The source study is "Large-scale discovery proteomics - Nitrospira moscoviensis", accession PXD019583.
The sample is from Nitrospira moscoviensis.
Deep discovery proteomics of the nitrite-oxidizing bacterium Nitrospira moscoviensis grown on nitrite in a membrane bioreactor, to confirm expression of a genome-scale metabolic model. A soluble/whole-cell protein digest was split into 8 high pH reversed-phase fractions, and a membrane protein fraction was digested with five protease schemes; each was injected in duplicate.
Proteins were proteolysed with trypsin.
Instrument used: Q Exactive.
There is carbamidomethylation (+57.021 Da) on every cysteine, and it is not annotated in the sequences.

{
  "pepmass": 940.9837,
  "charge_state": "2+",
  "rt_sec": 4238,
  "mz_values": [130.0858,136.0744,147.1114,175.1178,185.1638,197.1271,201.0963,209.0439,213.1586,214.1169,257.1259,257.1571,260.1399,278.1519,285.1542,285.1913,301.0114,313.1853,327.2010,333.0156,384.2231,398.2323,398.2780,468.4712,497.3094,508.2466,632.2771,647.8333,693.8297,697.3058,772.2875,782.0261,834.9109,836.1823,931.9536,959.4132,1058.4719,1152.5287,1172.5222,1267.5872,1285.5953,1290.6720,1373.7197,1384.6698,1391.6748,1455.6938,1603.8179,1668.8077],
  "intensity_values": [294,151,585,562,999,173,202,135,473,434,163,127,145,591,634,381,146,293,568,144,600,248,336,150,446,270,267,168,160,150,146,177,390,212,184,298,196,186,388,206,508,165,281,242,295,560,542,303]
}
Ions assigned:
- 147.11: y1 +K
- 278.15: y2 +M
- 508.25: y4 +TE
- 959.41: y9
- 1058.47: y10 +V
- 1172.52: y11 +N
- 1285.60: y12 +I
- 1384.67: y13 +V
- 1455.69: y14 +A
- 1668.81: y17 +GGV
- 834.91: y17²⁺
- 213.16: b2 +IV
- 327.20: b4 +GG
- 497.31: b6 +VA
- 1373.72: b15
- 1603.82: b17 +TE
- 130.09: y1-NH3
- 260.14: y2-H2O
- 1267.59: y12-H2O
- 185.16: a2
- 214.12: int(NV)
- 285.15: int(GGVA)
- 313.19: int(VGGV)
- 384.22: int(INVG)
Match: IVGGVAVINVGAATETEMK, carrying a sodium ion in place of a proton (+21.982 Da) at an undetermined site
Reliability: fairly confident, 90%
Protein's organism: Nitrospira moscoviensis